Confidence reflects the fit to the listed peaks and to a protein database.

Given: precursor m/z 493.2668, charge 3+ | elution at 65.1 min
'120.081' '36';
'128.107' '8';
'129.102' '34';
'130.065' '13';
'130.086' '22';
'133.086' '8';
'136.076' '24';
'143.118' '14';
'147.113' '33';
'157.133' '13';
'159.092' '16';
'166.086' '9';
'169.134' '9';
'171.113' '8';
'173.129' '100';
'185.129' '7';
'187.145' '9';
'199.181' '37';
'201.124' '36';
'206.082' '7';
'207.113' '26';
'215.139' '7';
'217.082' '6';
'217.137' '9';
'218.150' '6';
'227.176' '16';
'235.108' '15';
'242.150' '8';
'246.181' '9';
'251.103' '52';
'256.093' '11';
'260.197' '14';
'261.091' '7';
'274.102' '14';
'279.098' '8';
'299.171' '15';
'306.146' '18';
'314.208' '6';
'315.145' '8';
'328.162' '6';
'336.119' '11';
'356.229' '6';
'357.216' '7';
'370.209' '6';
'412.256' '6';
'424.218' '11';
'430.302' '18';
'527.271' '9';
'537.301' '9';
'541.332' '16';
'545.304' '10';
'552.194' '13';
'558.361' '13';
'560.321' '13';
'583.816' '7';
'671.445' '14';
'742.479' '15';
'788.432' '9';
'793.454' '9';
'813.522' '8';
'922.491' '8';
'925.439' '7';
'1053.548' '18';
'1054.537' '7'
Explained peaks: 147.113 (y1 +K), 260.197 (y2 +L), 187.145 (y3^2 +L), 430.302 (y4 +G), 558.361 (y5 +Q), 671.445 (y6 +I), 742.479 (y7 +A), 813.522 (y8 +A), 279.098 (b2 +DY), 336.119 (b3 +G), 552.194 (b5 +DT), 129.102 (y1-H2O), 130.086 (y1-NH3), 541.332 (y5-NH3), 251.103 (a2), 256.093 (int(GDT-H2O)), 274.102 (int(GDT)), 299.171 (int(IQG)), 357.216 (int(TLAA)), 370.209 (int(AIQG)), 412.256 (int(IQGL)), 136.076 (immonium Y)
Proposed peptide: DYGDTLAAIQGLLK [confident, 99%]
Molecular formula: C66H108N16O22
Theoretical neutral mass: 1476.7824 Da
Explained intensity: 38%
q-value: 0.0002
Species: Mus musculus
Order not fixed by the main ion series: D1-Y2, D4-T5

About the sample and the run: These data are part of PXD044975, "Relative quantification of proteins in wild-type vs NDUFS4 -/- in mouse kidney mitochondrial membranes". Organism: Mus musculus. Sample details: material: kidney mitochondrial membranes; genotype: wild type; health: healthy; time: age 4-5 weeks. Proteolytic enzyme: trypsin. Instrument used: Q Exactive HF. Fragmentation used: HCD.